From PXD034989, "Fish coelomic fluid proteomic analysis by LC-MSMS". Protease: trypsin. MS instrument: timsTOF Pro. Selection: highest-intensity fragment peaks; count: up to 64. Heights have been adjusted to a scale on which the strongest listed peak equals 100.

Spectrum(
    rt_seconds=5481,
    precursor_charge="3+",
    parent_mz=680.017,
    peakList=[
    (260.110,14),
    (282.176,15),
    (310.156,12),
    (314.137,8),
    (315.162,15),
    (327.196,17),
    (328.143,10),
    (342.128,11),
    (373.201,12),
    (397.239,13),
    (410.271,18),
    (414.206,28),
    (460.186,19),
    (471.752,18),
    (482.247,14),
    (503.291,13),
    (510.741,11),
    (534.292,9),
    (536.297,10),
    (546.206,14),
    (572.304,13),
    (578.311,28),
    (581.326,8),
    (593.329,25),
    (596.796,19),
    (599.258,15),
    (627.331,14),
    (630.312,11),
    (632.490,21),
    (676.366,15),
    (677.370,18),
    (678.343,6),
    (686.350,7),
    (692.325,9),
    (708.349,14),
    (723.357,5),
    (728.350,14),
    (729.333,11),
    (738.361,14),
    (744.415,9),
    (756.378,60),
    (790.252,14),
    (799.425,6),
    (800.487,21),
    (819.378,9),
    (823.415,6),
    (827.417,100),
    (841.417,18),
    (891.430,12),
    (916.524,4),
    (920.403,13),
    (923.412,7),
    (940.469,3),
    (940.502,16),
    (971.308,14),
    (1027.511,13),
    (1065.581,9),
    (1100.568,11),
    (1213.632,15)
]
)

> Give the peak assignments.
536.297 [y4], 593.329 [y5], 940.469 [y8], 1027.511 [y9], 397.239 [b4], 627.331 [b6], 756.378 [b7], 827.417 [b8], 940.502 [b9], 676.366 [y6-CH4SO], 738.361 [b7-H2O]

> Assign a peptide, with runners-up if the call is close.
1. VPVTETEALASSLM[Oxidation]GIFEK | near certain

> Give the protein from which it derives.
Rab GDP dissociation inhibitor (GSONMT00029907001, A0A060XF42, Oncorhynchus mykiss), residues 119 to 137; the same sequence is also encoded elsewhere (other genes: 11).

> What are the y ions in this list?
y4, y5, y8 and y9.

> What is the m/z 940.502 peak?
Peak at m/z 940.502, assigned b9: the first 9 residues (VPVTETEAL), charge 1+.

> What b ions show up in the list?
b4, b6, b7, b8 and b9.